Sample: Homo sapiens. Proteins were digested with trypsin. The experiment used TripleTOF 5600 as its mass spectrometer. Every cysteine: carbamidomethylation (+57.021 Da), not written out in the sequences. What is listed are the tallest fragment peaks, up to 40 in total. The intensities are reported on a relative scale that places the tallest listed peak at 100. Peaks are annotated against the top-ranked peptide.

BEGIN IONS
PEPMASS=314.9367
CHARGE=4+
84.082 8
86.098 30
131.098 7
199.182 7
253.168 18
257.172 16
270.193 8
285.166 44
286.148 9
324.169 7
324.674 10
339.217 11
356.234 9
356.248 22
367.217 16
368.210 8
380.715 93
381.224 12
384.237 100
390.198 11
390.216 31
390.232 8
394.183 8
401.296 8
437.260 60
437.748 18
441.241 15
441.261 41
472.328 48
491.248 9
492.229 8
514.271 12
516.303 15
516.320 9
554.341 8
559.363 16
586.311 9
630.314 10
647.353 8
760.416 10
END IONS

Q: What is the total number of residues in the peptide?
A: Its length is 10 residues.

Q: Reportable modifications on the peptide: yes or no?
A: No, none to report.

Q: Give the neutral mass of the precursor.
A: Result 1255.718 Da; calc: (m/z − 1.00728) × 4.

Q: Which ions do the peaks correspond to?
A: 394.183: y3; 324.169: y5^2; 760.416: y6; 380.715: y6^2; 437.260: y7^2; 285.166: b2; 384.237: b3; 630.314: y5-17; 257.172: a2; 356.234: a3; 270.193: IR internal; 84.082: immonium K-17; 86.098: immonium L/I

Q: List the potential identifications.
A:
- RQVLIRPCSK (prob. 0.95)

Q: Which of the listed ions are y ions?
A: y3, y5, y6 and y7.

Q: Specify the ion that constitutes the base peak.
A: For m/z 384.237, the assignment is b3: the first 3 residues (RQV), charge 1+.